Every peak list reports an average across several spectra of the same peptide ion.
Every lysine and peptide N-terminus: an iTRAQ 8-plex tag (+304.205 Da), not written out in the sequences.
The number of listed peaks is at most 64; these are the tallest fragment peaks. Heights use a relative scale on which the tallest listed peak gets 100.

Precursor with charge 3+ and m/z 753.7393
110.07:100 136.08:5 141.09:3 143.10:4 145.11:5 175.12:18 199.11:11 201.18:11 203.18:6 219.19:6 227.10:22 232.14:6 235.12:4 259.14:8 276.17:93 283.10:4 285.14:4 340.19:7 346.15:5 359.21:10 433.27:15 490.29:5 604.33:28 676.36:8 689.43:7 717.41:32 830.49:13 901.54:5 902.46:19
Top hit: QGNLLATAFHPELTADTR (99%)
Formula: C92[13C]7H159N28[15N]O31
Share of listed intensity explained: 85%
Bond coverage: 10 of 17
From protein: Probable pyridoxal 5'-phosphate synthase subunit PDX2 (PDX2, Q8LAD0)
Taxon: Arabidopsis thaliana
Stretches of unproven order: T7-H10, P11-E12, L13-D16
Fragment matches: imm. H (110.07), y1 (175.12), int. PE-CO (199.11), int. PE (227.10), int. HP (235.12), y2-NH3 (259.14), y2 (276.17), int. PEL (340.19), b1 (433.27), b2 (490.29), b3 (604.33), y6 (676.36), a4 (689.43), b4 (717.41), b5 (830.49), b6 (901.54), y8 (902.46)

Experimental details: This sample is of Arabidopsis thaliana origin. Fragmented using HCD.